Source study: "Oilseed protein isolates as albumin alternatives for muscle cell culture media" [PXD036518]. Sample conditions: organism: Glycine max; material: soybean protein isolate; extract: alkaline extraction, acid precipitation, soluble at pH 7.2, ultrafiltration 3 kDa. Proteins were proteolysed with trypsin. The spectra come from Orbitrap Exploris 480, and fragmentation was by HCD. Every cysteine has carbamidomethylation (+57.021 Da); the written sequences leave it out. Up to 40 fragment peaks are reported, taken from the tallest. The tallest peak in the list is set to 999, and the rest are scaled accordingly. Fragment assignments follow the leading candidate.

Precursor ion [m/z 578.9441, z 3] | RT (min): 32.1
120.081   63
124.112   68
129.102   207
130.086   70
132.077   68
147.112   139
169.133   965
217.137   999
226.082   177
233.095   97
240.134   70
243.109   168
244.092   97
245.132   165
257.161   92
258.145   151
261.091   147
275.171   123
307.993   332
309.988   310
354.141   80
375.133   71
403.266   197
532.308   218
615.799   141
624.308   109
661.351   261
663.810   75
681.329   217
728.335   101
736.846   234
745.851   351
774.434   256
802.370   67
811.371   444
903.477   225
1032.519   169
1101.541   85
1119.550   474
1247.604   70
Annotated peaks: {"y1": 147.112, "y2": 275.171, "y3": 403.266, "y4": 532.308, "y5": 661.351, "y6": 774.434, "y7": 903.477, "y8": 1032.519, "y9": 1119.550, "y10": 1247.604, "y10^2": 624.308, "y11^2": 681.329, "y12^2": 745.851, "y13^2": 811.371, "b2": 245.132, "y1-H2O": 129.102, "y1-NH3": 130.086, "y2-H2O": 257.161, "y2-NH3": 258.145, "y9-H2O": 1101.541, "y10-NH3^2": 615.799, "y12-H2O^2": 736.846, "y13-H2O^2": 802.370, "a2": 217.137, "internal-EN-H2O": 226.082, "internal-ME-CO": 233.095, "internal-NQ": 243.109, "internal-EN": 244.092, "internal-ME": 261.091, "internal-MEN": 375.133}
Call: IMENQSEELEEKQK, probability 0.99
Modifications: none
Elemental formula: C71H119N19O29S
Monoisotopic mass: 1733.8142 Da
Mass error: -2.1 ppm
Intensity explained: 74%
Backbone bonds with an ion: 13 of 13
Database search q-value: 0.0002